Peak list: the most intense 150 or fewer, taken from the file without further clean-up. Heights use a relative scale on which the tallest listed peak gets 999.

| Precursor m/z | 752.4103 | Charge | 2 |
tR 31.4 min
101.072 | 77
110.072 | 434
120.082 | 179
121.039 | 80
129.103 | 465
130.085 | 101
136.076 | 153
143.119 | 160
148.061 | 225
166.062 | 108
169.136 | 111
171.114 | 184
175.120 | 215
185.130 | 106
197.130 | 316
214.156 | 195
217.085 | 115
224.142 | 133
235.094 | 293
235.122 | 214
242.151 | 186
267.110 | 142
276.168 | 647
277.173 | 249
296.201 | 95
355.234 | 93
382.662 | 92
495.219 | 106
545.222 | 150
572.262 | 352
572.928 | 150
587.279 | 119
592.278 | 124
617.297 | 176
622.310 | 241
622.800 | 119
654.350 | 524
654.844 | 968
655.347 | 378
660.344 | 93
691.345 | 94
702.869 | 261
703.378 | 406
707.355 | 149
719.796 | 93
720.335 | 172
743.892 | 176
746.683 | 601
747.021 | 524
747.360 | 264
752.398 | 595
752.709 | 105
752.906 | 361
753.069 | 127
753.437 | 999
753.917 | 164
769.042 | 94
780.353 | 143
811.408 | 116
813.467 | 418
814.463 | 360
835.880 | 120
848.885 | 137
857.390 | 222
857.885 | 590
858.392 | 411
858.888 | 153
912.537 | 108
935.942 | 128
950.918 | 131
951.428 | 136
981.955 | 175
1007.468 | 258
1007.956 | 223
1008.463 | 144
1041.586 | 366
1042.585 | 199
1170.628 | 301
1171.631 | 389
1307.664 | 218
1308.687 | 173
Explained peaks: 654.350: y10++; 110.072: imm(H); 813.467: y6+; 1171.631: y9+ iso1; 1041.586: y8+; 814.463: y6+ iso1; 197.130: b2+; 1170.628: y9+; 702.869: y11++; 175.120: y1+; 1042.585: y8+ iso1; 743.892: p-NH3++; 592.278: b5+; 169.136: a2+; 912.537: y7+; 691.345: b6+
Top hit: VPHEEVPWELLR (99%)
Elemental formula: C70H106N18O19 | Error: +11.9 ppm | Cleavages seen: 7 of 11 | From protein: 4-alpha-glucanotransferase (malQ, A0A4P6HLQ4) | Protein positions: 426-437 | Observed mass: 1502.806 Da | Order not shown by the fragments: P7-L11

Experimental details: Conditions of this sample: material: cells; genotype: wild type; treatment: electron donor: ethanol; dose: 20 mM; medium: sulfate basal medium with cobalt and vitamin B12; time: mid-exponential phase. Digestion enzyme: trypsin. Instrument and fragmentation method: Orbitrap Exploris 480, HCD.